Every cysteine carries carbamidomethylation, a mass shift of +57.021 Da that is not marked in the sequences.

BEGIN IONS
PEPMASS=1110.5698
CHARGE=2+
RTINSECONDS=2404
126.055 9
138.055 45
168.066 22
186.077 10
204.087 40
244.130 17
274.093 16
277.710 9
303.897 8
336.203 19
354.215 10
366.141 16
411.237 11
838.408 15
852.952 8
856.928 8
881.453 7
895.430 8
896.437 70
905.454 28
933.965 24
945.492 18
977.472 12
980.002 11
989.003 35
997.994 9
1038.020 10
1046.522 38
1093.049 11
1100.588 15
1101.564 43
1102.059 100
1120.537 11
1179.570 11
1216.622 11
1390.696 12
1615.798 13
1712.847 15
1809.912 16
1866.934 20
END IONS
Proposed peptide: KPQGPPPQGGRPQGPPQGQSPQ, 99%
Modifications: none | Calculated monoisotopic mass: 2219.1196 Da | Precursor error: +2.5 ppm
What each peak is: y2 = 244.130; b3-H2O = 336.203; b3 = 354.215; b4 = 411.237; y8 = 838.408; b17++ = 852.952; y17++ = 856.928; y9 = 895.430; y18++ = 905.454; y19++ = 933.965; b19++ = 945.492; b20-H2O++ = 980.002; b20++ = 989.003; y20++ = 997.994; y21++ = 1046.522; b11 = 1100.588; precursor-H2O++ = 1101.564; precursor-NH3++ = 1102.059; y11 = 1120.537; y14 = 1390.696; y16 = 1615.798; y17 = 1712.847; y18 = 1809.912; y19 = 1866.934

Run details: The sample is from Homo sapiens. Sample conditions: material: stimulated saliva; extract: LysC and trypsin digest; method: nano-LC C18 reversed phase, Q Exactive HF, top12 DDA HCD. Which fragmentation method? HCD.